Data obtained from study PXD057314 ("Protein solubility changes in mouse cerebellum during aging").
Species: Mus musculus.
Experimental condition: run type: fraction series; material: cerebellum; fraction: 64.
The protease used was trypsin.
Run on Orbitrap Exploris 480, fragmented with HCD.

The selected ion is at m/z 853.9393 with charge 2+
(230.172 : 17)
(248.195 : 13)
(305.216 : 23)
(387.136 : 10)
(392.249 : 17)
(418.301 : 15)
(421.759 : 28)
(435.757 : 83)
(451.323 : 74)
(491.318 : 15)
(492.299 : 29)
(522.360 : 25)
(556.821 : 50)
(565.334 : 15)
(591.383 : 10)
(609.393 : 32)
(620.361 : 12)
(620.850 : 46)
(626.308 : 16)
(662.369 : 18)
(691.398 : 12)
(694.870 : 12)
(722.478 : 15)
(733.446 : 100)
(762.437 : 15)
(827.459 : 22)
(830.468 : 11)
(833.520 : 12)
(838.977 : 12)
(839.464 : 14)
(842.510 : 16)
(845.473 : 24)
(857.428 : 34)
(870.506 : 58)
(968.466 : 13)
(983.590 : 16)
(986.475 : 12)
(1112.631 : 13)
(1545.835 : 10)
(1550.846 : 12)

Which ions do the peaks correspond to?
mz,ion
733.446,b4
870.506,b5
556.821,b7 2+
620.850,b8 2+
492.299,b6 2+
305.216,intact tag
842.510,a5
983.590,b6
418.301,b1
1112.631,b7

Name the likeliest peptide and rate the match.
(tmtpro)-LLSDHIEQM(ox)ATE
Match confidence: 99%
Lower-ranked matches: n/a

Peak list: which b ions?
b1, b4, b5, b6, b7 and b8.